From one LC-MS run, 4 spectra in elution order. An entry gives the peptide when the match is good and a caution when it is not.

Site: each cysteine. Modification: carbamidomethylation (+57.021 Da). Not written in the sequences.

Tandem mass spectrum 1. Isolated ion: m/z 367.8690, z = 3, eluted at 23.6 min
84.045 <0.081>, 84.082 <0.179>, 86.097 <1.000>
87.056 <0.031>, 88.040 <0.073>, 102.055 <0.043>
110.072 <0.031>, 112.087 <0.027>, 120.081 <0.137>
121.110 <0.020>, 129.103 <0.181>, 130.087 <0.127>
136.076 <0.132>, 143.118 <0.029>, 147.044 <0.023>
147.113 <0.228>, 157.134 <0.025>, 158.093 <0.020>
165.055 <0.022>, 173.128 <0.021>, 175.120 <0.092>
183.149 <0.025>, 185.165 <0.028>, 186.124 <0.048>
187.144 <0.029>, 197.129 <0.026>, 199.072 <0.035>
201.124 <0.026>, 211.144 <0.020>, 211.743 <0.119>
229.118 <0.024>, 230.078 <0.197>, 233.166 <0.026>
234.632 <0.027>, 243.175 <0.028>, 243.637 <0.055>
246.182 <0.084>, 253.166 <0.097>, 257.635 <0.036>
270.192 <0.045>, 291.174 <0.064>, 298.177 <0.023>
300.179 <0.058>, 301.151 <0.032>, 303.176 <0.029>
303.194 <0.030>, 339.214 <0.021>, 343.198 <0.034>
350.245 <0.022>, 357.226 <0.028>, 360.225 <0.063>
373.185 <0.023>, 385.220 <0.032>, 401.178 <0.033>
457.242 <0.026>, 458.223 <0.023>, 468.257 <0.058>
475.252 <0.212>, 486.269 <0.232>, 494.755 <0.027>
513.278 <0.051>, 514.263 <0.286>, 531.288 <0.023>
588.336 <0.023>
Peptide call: LRS(+27.99)EIDNVK
Posterior probability: 80%
Annotation:
84.05  imm(E-H2O)
84.08  imm(K-NH3)
86.10  imm(L/I)
87.06  imm(N)
88.04  imm(D)
102.06  imm(E)
112.09  imm(R-NH3)
129.10  y1-H2O
130.09  y1-NH3
147.11  y1
201.12  internal ID-CO
229.12  internal ID
230.08  internal DN
246.18  y2
253.17  b2-NH3
257.64  b4++
270.19  b2
343.20  y3-NH3
357.23  a3
360.23  y3
385.22  b3
401.18  internal RS(+27.99)E
457.24  y4-H2O
458.22  y4-NH3
475.25  y4
486.27  a4
494.76  y8++
514.26  b4
588.34  y5

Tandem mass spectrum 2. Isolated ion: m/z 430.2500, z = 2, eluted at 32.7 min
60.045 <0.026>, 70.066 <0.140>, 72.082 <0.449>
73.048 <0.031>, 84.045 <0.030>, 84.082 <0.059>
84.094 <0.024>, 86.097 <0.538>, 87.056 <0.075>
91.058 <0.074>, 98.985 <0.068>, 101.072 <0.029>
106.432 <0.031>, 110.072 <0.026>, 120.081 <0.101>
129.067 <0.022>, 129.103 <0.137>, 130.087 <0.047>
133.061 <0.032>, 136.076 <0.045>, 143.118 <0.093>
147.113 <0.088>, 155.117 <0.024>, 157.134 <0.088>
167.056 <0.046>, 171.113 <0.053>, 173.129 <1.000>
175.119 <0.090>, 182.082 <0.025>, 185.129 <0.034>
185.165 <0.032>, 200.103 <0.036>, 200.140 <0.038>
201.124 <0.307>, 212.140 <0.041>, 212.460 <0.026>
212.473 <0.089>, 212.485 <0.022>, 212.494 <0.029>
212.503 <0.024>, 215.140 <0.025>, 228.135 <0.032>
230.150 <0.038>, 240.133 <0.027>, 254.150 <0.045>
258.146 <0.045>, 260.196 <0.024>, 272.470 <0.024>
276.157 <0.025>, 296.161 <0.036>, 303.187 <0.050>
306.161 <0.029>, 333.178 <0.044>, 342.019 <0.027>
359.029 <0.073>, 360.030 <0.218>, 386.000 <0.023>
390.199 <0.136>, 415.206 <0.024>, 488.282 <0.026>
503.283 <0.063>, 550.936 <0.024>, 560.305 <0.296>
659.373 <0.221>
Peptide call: SLVGLGGT(+27.99)K
Posterior probability: 90%
Annotation:
60.05  a1
72.08  imm(V)
84.08  imm(K-NH3)
86.10  imm(L/I)
129.10  y1-H2O
130.09  y1-NH3
143.12  internal GL-CO
147.11  y1
171.11  internal GL
173.13  a2
201.12  b2
228.14  internal GLG
258.15  y2-H2O
276.16  y2
333.18  y3
390.20  y4
503.28  y5
560.31  y6
659.37  y7

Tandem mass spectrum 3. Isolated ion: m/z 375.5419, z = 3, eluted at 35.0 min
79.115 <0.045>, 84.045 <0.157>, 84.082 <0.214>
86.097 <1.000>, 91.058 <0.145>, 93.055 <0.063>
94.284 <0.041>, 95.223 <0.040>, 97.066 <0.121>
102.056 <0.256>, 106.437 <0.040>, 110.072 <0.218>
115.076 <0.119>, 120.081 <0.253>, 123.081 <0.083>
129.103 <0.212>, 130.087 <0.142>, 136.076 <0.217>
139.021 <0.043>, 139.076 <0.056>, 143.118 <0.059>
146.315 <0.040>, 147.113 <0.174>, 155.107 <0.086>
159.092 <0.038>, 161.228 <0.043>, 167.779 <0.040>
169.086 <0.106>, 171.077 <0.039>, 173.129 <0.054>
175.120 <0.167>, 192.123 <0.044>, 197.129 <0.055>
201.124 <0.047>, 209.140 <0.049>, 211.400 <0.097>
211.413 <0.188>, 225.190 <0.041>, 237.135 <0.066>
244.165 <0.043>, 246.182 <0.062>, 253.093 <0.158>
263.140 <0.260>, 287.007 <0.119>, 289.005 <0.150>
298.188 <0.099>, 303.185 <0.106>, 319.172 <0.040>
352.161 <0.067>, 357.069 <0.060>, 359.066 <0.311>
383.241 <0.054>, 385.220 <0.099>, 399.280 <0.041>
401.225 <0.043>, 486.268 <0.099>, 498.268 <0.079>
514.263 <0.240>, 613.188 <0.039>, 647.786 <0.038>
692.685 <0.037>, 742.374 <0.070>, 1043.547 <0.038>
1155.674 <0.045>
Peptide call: (+27.99)-LRSEIDHVK
Posterior probability: 80%
Annotation:
84.05  imm(E-H2O)
84.08  imm(K-NH3)
86.10  imm(L/I)
102.06  imm(E)
110.07  imm(H)
129.10  y1-H2O
130.09  y1-NH3
147.11  y1
192.12  y3++
246.18  y2
298.19  b2
352.16  internal DHV
383.24  y3
385.22  b3
486.27  a4
498.27  y4
514.26  b4
742.37  b6

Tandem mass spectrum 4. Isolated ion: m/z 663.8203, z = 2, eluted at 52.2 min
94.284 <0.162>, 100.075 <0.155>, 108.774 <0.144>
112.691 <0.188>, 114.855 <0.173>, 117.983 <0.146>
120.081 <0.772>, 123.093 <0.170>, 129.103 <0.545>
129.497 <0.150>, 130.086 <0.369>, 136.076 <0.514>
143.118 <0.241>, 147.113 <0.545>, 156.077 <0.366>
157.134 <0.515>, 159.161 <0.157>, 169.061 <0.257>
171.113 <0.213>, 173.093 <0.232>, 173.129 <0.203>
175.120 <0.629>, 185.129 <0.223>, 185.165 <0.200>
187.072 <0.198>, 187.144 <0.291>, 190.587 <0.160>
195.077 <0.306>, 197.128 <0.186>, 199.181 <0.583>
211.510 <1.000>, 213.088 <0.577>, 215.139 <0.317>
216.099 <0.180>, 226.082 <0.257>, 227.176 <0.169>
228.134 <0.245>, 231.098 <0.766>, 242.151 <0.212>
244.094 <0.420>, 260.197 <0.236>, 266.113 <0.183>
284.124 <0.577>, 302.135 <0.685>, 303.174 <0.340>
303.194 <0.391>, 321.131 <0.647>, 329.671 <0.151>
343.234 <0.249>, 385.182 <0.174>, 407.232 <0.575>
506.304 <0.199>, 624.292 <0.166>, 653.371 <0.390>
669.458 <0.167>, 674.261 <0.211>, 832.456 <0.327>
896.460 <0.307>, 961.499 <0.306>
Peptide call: (+27.99)-TTAENEFVM(+15.99)LK
Posterior probability: 85%
Annotation:
120.08  imm(F)
129.10  y1-H2O
130.09  y1-NH3
147.11  y1
213.09  b2-H2O
231.10  b2
260.20  y2
284.12  b3-H2O
302.14  b3
343.23  y3-CH4SO
407.23  y3
506.30  y4
653.37  y5
674.26  b6
832.46  y7-CH4SO
896.46  y7
961.50  y8-CH4SO

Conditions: Source organism: Escherichia coli. Sample details: material: groundwater filter biomass (0.2 µm); setting: karstic carbonate rock aquifer groundwater; extract: phenol-chloroform protein extract, in-gel tryptic digest. Peptides were produced with trypsin as the protease. The measurements used Q Exactive HF as the mass spectrometer and HCD for fragmentation.